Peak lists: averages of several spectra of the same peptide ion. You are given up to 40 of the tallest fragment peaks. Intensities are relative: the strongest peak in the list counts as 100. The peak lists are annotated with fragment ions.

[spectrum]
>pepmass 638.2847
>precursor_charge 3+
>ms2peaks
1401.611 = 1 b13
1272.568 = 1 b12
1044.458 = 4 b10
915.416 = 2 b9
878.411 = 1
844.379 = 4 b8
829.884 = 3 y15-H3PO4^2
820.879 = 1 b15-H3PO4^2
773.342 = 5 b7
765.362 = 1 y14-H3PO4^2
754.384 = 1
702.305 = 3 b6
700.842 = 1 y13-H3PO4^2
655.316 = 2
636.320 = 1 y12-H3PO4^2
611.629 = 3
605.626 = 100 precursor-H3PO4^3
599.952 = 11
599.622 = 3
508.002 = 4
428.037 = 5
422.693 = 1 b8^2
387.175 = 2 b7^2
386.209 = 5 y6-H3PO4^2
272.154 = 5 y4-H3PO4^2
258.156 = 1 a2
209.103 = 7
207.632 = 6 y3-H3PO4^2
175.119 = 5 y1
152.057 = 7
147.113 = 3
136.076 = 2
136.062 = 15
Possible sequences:
- REEESAAAAEVEERT[Phospho]R: 99%
Molecular formula: C72H122N25O34P; Calculated mass: 1911.8324 Da; Matched intensity: 70%; Bond coverage: 8 of 15; From protein: DNA-binding protein H-NS (hns, P0ACF8); Location: 41-56; Species: Escherichia coli; Stretches of unproven order: R1-A6, V11-E12, R14-T15

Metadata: Source species: Escherichia coli. Fragmentation was done with HCD.